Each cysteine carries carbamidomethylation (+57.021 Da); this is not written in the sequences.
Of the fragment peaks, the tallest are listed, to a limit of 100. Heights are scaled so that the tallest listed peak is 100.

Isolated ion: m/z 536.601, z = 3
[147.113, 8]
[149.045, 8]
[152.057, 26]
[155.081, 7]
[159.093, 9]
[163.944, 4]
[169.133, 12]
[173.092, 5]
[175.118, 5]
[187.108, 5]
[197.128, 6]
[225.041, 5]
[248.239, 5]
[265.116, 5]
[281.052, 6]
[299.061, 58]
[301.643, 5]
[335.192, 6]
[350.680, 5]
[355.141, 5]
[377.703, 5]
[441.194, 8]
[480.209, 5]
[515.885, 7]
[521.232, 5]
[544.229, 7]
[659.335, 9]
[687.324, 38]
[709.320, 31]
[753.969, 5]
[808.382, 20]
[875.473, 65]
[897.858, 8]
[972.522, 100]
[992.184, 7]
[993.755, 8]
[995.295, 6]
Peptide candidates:
  RPTMNSLVDCVTSK | fairly high
Calculated mass: 1606.7807 Da | Explained intensity: 21% | Source protein: Multifunctional protein pyr-1 (pyr-1, Q18990) | Precursor neutral mass: 1606.781 Da | Residues whose order the peaks leave open: R1-S6, D9-V11, T12-S13
Ion assignments: 147.113 [y1] | 335.192 [y3] | 709.320 [y6] | 808.382 [y7] | 687.324 [b6] | 159.093 [y3-H2O++]

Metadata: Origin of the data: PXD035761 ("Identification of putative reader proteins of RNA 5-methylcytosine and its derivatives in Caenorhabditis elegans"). Sample source (organism): Caenorhabditis elegans. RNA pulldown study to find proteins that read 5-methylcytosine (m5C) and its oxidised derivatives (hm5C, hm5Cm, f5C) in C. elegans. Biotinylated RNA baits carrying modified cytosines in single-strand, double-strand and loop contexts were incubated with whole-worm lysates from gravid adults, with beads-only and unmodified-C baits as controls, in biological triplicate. Conditions of this sample: material: whole worm lysate, RNA bait pulldown; time: gravid adult; medium: NGM plates with E. coli HB101. Proteolysis was carried out with trypsin. The data come from Q Exactive. Where isotope peaks gave a fragment's charge, it was converted to its singly charged m/z.